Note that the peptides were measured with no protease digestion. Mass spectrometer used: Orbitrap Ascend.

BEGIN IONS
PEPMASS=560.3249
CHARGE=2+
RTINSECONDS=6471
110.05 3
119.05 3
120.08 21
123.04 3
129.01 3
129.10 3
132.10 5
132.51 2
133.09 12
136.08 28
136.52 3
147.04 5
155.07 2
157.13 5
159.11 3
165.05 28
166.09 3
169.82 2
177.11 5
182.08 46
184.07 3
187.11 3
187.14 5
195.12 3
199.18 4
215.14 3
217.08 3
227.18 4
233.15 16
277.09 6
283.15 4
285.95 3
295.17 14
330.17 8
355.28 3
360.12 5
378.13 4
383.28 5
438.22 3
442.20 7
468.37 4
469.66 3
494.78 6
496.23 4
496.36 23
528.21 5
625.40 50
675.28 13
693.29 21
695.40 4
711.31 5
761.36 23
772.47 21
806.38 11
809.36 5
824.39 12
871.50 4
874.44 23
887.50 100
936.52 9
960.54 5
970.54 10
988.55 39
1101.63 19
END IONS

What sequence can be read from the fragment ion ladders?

Taking the precursor at m/z 560.3249 with its charge of 2+, we get a neutral mass of 1118.635 Da.

In the b series, reading runs from the N-terminus and begins at a proton (1.007):
b 383.28: +382.27 = an unassigned stretch
b 496.36: +113.08 = L/I
b 625.40: +129.04 = E
b 772.47: +147.07 = F
b 887.50: +115.03 = D
b 988.55: +101.05 = T
Last b ion to whole peptide (MH+, less water): 113.08 = L/I

Sequence with mass gaps: [gap 382.27]LEFDTL. Each L may be isoleucine.

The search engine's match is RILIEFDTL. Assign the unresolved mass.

The gap of 382.27 is RIL, calculated 382.269.
Total: 1118.634 Da calculated, 1118.635 Da from the precursor.

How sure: confident
Peak annotations:
- F immonium, 120.08
- y1, 132.10
- int IL-CO, 199.18
- y2-H2O, 215.14
- int DT, 217.08
- int IL, 227.18
- y2, 233.15
- y3-H2O, 330.17
- a3, 355.28
- b3, 383.28
- a4, 468.37
- b8^2, 494.78
- b4, 496.36
- b5, 625.40
- b6, 772.47
- b7, 887.50
- b8-H2O, 970.54
- b8, 988.55